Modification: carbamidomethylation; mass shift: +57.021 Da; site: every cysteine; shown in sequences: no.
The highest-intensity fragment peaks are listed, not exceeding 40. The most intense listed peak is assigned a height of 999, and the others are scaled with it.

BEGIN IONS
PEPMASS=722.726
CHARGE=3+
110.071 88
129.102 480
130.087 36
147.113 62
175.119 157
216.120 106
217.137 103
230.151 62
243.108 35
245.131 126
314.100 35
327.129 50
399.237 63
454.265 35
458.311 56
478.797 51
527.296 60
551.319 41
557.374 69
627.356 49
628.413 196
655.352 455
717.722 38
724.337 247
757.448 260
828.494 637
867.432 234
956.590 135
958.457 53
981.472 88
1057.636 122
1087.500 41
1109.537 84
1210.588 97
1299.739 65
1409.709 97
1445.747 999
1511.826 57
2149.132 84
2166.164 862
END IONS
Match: RIEQQPDNQTKAEAVAVLR
ID confidence: 99%
Also possible: n/a
Modified residues: none | Molecular formula: C91H156N30O31 | Calculated mass: 2165.1553 Da | Intensity explained: 61% | Bond coverage: 13 of 18 | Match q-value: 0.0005 | Protein match: Amine oxidase domain-containing protein (BRADI_3g20677v3, A0A0Q3I6A4) | Protein positions: 370-388 | Order not fixed by the main ion series: R1-E3, P6-D7, A16-L18
Peak assignments: y(1) (175.12) | int TK (230.15) | int NQ (243.11) | int PDN (327.13) | b(3) (399.24) | y(4) (458.31) | y(9)^2+ (478.80) | b(4) (527.30) | y(5) (557.37) | a(5) (627.36) | y(6) (628.41) | b(5) (655.35) | y(7) (757.45) | y(8) (828.49) | b(7) (867.43) | y(9) (956.59) | b(8) (981.47) | y(10) (1057.64) | b(9) (1109.54) | b(10) (1210.59) | y(12) (1299.74) | b(12) (1409.71) | y(14) (1511.83) | precursor (2166.16)

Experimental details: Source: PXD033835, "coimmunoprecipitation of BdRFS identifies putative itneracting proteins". The analysed material came from Brachypodium distachyon. Conditions of this sample: material: leaf; health: healthy; extract: co-immunoprecipitation eluate, in-gel trypsin digest. Proteolysis: trypsin. The instrument used was Q Exactive HF. Fragment peaks have been charge-reduced to 1+ wherever their charge could be determined.